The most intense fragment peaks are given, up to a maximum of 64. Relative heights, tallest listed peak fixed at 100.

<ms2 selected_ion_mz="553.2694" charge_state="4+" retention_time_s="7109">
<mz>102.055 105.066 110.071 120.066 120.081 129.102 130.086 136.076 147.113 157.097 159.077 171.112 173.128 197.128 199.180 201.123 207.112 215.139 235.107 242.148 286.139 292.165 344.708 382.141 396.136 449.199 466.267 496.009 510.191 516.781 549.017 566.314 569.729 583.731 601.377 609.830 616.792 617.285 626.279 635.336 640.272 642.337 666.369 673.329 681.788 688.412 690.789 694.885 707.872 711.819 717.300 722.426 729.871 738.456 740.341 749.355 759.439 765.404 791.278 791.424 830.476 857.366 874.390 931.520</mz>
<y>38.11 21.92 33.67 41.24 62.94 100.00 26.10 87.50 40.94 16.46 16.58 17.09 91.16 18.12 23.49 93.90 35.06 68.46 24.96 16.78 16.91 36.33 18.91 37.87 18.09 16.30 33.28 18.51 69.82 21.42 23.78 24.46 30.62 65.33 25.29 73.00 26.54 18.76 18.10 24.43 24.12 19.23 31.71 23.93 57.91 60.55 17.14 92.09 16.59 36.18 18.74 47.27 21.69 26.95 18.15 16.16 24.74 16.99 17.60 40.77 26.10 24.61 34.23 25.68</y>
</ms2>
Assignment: DDDHNGHIDFITAASNLRAK (0.90)
Modified residues: none
Mass error: -1.2 ppm
Backbone bonds with an ion: 9 of 19
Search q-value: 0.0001
Protein match: Ubiquitin-like modifier-activating enzyme 6 (UBA6, A0AVT1)
Observed mass: 2209.048 Da
Identified fragments:
| m/z | ion |
|---|---|
| 110.071 | imm(H) |
| 120.081 | imm(F) |
| 129.102 | y1-H2O |
| 130.086 | y1-NH3 |
| 147.113 | y1 |
| 201.123 | y2-NH3 |
| 344.708 | y6++ |
| 396.136 | b7++ |
| 466.267 | y9++ |
| 510.191 | b9++ |
| 549.017 | prec-NH3++++ |
| 583.731 | b10++ |
| 601.377 | y5 |
| 640.272 | b11++ |
| 681.788 | b12-H2O++ |
| 688.412 | y6 |
| 690.789 | b12++ |
| 717.300 | b13-H2O++ |
| 759.439 | y7 |
| 791.278 | b7 |
| 830.476 | y8 |
| 931.520 | y9 |

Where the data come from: The sample is from Homo sapiens. Conditions of this sample: material: brain; extract: sarkosyl-insoluble fraction; method: label-free LC-MS/MS, Q Exactive Plus. Enzyme used for proteolysis: trypsin. Ion dissociation was performed by HCD.